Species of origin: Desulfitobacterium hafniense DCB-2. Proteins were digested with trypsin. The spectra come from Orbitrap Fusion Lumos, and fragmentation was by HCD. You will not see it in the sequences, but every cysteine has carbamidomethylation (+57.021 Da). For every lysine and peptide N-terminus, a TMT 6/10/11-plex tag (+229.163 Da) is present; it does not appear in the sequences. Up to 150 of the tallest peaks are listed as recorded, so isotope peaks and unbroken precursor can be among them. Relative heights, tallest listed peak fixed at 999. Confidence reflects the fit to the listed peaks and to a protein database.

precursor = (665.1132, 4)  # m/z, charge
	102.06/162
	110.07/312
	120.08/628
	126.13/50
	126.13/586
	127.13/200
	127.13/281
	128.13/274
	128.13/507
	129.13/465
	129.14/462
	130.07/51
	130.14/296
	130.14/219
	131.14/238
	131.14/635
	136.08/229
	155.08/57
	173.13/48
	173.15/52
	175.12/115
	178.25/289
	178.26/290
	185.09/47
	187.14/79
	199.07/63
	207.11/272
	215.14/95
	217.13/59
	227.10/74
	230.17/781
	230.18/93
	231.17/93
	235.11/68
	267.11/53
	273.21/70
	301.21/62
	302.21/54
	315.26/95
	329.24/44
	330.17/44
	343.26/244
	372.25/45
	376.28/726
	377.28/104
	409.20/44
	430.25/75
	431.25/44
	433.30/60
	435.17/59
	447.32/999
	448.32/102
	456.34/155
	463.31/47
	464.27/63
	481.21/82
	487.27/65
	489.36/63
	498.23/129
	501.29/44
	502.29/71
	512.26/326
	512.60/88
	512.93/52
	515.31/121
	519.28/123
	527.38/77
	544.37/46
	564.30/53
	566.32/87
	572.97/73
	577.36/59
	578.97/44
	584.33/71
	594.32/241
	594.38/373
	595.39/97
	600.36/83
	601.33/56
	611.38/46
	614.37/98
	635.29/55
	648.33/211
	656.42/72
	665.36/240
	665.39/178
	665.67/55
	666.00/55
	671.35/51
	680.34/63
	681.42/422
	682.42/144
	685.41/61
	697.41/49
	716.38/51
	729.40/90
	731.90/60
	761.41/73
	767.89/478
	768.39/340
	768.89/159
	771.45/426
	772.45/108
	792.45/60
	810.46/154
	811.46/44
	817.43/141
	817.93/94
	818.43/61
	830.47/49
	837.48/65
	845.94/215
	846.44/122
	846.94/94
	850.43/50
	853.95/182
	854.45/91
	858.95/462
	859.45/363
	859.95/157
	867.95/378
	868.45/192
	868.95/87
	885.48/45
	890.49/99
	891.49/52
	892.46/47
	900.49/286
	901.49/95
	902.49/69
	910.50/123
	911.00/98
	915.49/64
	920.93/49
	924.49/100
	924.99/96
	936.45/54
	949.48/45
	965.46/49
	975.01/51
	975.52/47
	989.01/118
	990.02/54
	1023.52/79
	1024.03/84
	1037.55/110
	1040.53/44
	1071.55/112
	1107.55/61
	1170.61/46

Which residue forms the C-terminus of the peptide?
It is lysine (K).

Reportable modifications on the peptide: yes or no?
No reportable modification.

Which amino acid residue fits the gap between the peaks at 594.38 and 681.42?
Gap 87.04: serine (S), residue mass 87.03.

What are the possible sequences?
LIAEDEHPREDVTLESFAK
Chance of being right: 0.99

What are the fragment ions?
376.28 y1, 447.32 y2, 594.38 y3, 681.42 y4, 810.46 y5, 343.26 b1, 456.34 b2, 527.38 b3, 656.42 b4, 771.45 b5, 900.49 b6, 1037.55 b7, 519.28 b7++, 767.89 b11++, 512.26 b11+++, 817.43 b12++, 867.95 b13++, 578.97 b13+++, 924.49 b14++, 989.01 b15++, 577.36 y3-NH3, 792.45 y5-H2O, 858.95 b13-H2O++, 915.49 b14-H2O++, 1023.52 b16-H2O++, 315.26 a1, 187.14 int(TL-CO), 207.11 int(SF-CO), 215.14 int(TL), 235.11 int(SF), 267.11 int(EH), 330.17 int(LES), 498.23 int(PRED), 102.06 immonium E, 110.07 immonium H, 120.08 immonium F, 230.17 intact tag, 126.13 tag reporter, 126.13 tag reporter, 127.13 tag reporter, 127.13 tag reporter, 128.13 tag reporter, 128.13 tag reporter, 129.13 tag reporter, 129.14 tag reporter, 130.14 tag reporter, 130.14 tag reporter, 131.14 tag reporter, 131.14 tag reporter, 231.17 intact tag 13C, 377.28 y1 13C, 448.32 y2 13C, 512.60 b11+++ 13C, 512.93 b11+++ 13C2, 595.39 y3 13C, 682.42 y4 13C, 768.39 b11++ 13C, 768.89 b11++ 13C2, 772.45 b5 13C, 811.46 y5 13C, 817.93 b12++ 13C, 818.43 b12++ 13C2, 859.45 b13-H2O++ 13C, 859.95 b13-H2O++ 13C2, 868.45 b13++ 13C, 868.95 b13++ 13C2, 901.49 b6 13C, 902.49 b6 13C2, 924.99 b14++ 13C, 1024.03 b16-H2O++ 13C

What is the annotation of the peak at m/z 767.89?
The ion b11++ accounts for m/z 767.89: the first 11 residues (LIAEDEHPRED), charge 2+.

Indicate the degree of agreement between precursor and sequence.
+4.6 ppm, based on a calculated m/z of 665.1101.

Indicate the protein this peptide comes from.
Acetyl-CoA acetyltransferase (Dhaf_3545, B8FQA2), residues 212 to 230.

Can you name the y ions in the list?
y1, y2, y3, y4 and y5.